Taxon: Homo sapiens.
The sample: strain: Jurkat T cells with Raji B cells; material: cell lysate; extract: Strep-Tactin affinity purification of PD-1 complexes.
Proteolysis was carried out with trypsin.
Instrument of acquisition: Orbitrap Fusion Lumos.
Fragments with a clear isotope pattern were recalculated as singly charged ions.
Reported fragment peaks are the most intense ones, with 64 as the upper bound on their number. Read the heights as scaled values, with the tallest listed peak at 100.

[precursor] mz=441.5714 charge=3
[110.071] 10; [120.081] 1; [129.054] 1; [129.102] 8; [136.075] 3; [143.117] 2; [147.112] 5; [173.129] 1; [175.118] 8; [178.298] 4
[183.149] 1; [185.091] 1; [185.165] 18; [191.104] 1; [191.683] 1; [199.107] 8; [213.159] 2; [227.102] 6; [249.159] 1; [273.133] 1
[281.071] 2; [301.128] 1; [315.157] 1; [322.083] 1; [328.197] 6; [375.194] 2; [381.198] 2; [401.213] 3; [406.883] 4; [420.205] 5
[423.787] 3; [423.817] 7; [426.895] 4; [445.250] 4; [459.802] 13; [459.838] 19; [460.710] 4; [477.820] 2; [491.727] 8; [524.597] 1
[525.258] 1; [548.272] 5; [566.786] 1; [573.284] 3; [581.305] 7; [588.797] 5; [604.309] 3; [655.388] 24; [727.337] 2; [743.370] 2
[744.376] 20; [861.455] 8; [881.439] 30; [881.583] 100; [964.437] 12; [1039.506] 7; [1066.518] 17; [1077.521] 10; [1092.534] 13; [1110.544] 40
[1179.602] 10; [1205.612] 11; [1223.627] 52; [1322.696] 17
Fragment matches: none
Candidate peptides: unknown
Measured neutral mass: 1321.692 Da